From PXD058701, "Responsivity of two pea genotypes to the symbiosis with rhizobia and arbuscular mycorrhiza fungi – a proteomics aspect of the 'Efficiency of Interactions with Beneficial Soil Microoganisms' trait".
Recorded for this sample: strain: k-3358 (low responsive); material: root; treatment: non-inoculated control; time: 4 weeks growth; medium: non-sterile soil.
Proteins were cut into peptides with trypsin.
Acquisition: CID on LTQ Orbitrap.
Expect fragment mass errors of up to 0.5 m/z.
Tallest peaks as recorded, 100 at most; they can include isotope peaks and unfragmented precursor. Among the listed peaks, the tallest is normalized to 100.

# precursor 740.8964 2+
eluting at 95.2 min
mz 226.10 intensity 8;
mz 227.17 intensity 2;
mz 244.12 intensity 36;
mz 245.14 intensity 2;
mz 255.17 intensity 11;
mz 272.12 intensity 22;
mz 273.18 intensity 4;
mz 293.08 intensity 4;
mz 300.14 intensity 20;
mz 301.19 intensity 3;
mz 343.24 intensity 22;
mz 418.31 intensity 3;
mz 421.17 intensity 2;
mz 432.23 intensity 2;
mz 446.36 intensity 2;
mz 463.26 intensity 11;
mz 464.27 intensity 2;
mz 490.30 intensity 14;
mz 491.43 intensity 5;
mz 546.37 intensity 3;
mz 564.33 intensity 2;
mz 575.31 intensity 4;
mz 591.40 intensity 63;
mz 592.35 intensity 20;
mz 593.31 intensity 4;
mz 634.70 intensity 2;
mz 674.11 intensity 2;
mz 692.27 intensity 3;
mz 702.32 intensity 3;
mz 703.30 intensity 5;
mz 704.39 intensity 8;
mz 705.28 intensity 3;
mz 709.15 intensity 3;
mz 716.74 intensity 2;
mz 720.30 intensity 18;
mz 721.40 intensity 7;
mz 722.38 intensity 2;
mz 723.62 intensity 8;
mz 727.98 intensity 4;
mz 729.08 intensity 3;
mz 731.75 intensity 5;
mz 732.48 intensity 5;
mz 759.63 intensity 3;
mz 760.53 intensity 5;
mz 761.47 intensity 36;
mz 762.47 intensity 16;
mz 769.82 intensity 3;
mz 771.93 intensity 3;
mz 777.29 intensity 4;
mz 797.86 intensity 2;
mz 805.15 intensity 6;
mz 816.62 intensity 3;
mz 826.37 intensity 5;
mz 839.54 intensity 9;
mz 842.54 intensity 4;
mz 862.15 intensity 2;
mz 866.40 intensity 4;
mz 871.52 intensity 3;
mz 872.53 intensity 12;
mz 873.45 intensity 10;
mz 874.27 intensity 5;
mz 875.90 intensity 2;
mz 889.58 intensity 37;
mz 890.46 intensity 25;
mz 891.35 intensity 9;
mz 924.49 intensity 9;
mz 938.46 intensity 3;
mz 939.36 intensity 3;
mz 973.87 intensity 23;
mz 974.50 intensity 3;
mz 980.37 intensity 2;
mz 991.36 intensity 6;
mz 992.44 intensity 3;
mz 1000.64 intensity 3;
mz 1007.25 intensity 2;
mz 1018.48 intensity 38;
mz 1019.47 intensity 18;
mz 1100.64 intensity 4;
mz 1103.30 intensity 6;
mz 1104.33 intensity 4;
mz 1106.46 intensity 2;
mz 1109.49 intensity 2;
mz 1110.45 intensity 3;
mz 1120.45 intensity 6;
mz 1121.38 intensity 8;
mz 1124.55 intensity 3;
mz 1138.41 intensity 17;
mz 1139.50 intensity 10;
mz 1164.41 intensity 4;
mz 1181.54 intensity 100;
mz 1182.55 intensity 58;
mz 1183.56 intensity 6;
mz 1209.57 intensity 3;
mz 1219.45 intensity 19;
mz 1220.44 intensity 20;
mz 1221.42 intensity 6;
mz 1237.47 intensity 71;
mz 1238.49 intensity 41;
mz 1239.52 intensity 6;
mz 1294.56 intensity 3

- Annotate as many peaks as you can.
  244.12 y2 | 343.24 y3 | 490.30 y4 | 591.40 y5 | 704.39 y6 | 761.47 y7 | 889.58 y8 | 1018.48 y9 | 1181.54 y10 | 300.14 b2 | 463.26 b3 | 720.30 b5 | 777.29 b6 | 890.46 b7 | 1138.41 b9 | 1237.47 b10 | 871.52 y8-H2O | 1000.64 y9-H2O | 702.32 b5-H2O | 703.30 b5-NH3 | 974.50 b8-NH3 | 1120.45 b9-H2O | 272.12 a2 | 564.33 a4 | 692.27 a5 | 872.53 y8-NH3 or b7-H2O | 464.27 b3 iso1 | 491.43 y4 iso1 | 705.28 y6 iso1 | 721.40 b5 iso1 | 762.47 y7 iso1 | 891.35 b7 iso1 | 1019.47 y9 iso1 | 1139.50 b9 iso1 | 1182.55 y10 iso1 | 1238.49 b10 iso1

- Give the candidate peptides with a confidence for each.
  WLYEQGITFVPK [secure]